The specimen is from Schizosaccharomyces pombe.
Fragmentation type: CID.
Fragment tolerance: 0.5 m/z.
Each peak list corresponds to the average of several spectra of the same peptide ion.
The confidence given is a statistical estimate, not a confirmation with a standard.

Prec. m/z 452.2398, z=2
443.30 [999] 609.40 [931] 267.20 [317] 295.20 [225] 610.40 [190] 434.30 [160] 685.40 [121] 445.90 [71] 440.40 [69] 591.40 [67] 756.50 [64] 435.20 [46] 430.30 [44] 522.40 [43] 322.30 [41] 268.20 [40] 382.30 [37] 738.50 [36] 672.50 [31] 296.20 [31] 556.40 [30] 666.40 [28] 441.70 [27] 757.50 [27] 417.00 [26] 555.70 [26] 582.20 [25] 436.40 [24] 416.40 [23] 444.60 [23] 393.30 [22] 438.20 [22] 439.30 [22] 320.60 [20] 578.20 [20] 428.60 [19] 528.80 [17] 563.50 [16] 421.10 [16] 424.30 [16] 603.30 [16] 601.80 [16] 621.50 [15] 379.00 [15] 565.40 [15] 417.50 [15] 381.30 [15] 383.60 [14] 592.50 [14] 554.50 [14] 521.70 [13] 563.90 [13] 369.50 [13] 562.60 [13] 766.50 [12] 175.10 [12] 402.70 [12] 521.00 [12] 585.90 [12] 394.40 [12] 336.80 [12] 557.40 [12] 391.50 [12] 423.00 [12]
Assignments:
322.30 → y2
522.40 → y4
609.40 → y5
756.50 → y6
295.20 → b2
382.30 → b3
591.40 → y5-H2O
738.50 → y6-H2O
267.20 → a2
443.30 → prec-H2O^2
592.50 → y5-H2O 13C
610.40 → y5 13C
757.50 → y6 13C
ID: FFSSLFR 0.75 or FFSSIFR 0.20